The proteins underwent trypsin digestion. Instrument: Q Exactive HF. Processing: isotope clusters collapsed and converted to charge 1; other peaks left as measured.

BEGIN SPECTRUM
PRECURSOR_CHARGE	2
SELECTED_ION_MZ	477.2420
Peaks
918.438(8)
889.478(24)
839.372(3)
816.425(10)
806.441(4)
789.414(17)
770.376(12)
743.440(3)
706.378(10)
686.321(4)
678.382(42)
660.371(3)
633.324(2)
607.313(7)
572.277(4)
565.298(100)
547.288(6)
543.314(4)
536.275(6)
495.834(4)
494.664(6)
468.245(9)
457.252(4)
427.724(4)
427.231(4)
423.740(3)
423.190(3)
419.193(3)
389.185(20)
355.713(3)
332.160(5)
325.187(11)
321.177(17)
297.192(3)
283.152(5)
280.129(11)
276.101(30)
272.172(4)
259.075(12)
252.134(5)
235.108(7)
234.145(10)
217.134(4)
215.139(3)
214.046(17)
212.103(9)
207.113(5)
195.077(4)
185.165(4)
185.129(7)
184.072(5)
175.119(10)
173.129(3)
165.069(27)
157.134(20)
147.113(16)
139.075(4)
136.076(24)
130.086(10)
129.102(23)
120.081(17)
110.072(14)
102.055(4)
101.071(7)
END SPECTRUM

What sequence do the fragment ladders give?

Precursor (2+) at m/z 477.2420: neutral mass 952.469 Da.

y ladder, starting at 19.018 for water plus a proton, read from the C-terminus:
y1 147.113: +128.095 = K
y2 234.145: +87.032 = S
y3 321.177: +87.032 = S
y4 468.245: +147.068 = F
y5 565.298: +97.053 = P
y6 678.382: +113.084 = L/I
y7 806.441: +128.059 = Q
Remainder from the last y ion to MH+: 147.04 = M(+15.99)

Here is the b series, read from the N-terminus and starting from a proton (1.007):
b2 276.101: +275.094 = possibly M(+15.99) + Q
b3 389.185: +113.084 = L/I

The peptide in the match is M(ox)QLPFSSK, at 952.469 Da by calculation. The mass differences alone cannot distinguish L from I.

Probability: 0.99
Annotated peaks: 101.071 immonium Q, 120.081 immonium F, 129.102 y1-H2O, 130.086 y1-NH3, 147.113 y1, 207.113 FS-CO internal, 212.103 b2-CH4SO, 234.145 y2, 235.108 FS internal, 259.075 b2-NH3, 276.101 b2, 283.152 y5^2+, 321.177 y3, 325.187 b3-CH4SO, 332.160 PFS internal, 389.185 b3, 419.193 PFSS internal, 468.245 y4, 547.288 y5-H2O, 565.298 y5, 660.371 y6-H2O, 678.382 y6, 789.414 y7-NH3, 806.441 y7